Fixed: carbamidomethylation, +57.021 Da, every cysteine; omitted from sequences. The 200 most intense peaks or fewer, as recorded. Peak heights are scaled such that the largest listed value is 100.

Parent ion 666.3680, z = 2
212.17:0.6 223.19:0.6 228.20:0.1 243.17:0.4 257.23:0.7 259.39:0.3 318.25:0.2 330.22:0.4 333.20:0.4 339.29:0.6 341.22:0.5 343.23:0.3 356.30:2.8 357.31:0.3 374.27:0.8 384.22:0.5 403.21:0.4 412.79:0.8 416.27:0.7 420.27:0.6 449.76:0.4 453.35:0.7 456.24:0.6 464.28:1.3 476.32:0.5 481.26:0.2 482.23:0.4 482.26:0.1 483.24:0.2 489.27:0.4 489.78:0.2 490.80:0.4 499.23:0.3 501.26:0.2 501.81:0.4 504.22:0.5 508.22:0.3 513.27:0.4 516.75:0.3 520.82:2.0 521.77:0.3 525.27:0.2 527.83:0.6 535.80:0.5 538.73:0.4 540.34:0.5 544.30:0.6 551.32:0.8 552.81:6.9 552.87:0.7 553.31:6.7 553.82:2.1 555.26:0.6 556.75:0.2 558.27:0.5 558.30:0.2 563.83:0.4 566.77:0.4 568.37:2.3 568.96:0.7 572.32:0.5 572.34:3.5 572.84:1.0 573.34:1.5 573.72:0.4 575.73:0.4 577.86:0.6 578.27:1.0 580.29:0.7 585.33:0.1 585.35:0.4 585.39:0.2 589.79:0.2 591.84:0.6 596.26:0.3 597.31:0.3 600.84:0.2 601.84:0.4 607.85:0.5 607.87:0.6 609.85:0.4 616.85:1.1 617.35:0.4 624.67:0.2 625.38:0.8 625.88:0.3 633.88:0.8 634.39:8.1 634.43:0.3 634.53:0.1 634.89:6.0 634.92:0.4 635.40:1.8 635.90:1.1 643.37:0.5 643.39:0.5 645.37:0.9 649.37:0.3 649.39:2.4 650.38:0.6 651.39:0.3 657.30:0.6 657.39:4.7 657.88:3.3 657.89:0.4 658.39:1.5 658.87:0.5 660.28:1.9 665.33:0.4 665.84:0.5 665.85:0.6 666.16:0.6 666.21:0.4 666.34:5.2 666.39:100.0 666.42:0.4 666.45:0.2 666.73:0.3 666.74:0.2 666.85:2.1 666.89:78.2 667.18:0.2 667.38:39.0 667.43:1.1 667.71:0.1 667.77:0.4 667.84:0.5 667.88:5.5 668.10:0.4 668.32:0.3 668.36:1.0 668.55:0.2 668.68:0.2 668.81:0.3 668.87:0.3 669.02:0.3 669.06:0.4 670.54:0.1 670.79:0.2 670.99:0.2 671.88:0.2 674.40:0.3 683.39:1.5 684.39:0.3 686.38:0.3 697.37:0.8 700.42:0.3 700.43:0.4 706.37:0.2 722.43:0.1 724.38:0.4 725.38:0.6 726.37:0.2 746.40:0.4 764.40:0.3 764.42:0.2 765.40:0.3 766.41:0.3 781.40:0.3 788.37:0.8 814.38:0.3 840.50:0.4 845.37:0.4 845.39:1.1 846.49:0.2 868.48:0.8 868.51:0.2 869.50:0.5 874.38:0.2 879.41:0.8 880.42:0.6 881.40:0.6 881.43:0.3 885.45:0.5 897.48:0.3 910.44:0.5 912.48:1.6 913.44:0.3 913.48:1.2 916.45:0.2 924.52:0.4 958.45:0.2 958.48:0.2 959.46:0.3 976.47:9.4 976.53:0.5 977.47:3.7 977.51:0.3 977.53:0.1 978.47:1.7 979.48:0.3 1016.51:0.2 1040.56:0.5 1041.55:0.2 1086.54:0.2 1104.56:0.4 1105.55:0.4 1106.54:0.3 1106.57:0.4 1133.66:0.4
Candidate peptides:
1. VKKPDDGKM(+15.99)KGL, probability 99%
Mods: oxidation on M9; From protein: Lactoylglutathione lyase (GLO1, Q04760); Protein positions: 150-161; Organism: Homo sapiens; Residues the ladder does not order: G7-K8, M9-K10, G11-L12
Ions assigned: y4 at 464.28, y6 at 649.39, y7 at 764.40, y8 at 879.41, y9 at 976.47, y10 at 1104.56, y10++ at 552.81, y11++ at 616.85, b3 at 356.30, b4 at 453.35, b5 at 568.37, b6 at 683.39, b8 at 868.48, b10++ at 572.34, b3-NH3 at 339.29, b5-NH3 at 551.32, precursor-H2O++ at 657.39, b3 13C at 357.31, y6 13C at 650.38, b6 13C at 684.39

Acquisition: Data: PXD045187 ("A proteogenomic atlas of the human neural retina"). Organism of origin: Homo sapiens. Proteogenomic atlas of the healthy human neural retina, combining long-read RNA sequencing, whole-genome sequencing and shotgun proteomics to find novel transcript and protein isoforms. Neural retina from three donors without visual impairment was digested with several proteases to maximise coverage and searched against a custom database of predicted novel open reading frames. Conditions of this sample: material: neural retina; clinical group: healthy (no visual impairment). Proteolysis: chymotrypsin. For these measurements the instrument was timsTOF Pro 2. MS2 resolution: low (0.5 m/z tolerance).